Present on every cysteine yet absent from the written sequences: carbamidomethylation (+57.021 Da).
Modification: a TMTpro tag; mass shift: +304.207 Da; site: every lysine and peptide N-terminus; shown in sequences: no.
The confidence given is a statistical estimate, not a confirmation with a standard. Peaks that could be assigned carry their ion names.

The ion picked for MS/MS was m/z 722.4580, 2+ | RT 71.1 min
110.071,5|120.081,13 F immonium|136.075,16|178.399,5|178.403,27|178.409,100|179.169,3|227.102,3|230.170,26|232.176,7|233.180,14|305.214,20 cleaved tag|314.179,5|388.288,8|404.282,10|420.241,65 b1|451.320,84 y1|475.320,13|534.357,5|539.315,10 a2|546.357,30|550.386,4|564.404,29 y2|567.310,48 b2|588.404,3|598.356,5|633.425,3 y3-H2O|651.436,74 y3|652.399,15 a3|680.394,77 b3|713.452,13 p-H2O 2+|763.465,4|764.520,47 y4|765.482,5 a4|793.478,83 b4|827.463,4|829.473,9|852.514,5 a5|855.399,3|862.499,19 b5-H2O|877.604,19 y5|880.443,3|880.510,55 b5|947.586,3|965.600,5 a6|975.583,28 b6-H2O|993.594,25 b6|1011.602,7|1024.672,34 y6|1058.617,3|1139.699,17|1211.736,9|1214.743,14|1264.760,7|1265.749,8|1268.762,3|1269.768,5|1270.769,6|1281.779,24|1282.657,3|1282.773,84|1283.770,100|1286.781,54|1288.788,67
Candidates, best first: {"DFLLSLK": "very strong, 99%"}
Modified residues: only the fixed ones; Formula: C56[13C]14H116N10[15N]4O17; Calculated mass: 1442.8994 Da; Share of listed intensity explained: 52%; Observed mass: 1442.901 Da; Order taken from the database: none

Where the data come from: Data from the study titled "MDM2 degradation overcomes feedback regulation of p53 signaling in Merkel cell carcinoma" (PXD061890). Sample from Homo sapiens. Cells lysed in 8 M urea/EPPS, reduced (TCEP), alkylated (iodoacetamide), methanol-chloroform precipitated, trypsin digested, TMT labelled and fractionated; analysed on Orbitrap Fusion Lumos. Protein digestion was performed with trypsin. The mass spectrometer used was Orbitrap Fusion Lumos, with HCD as the fragmentation method.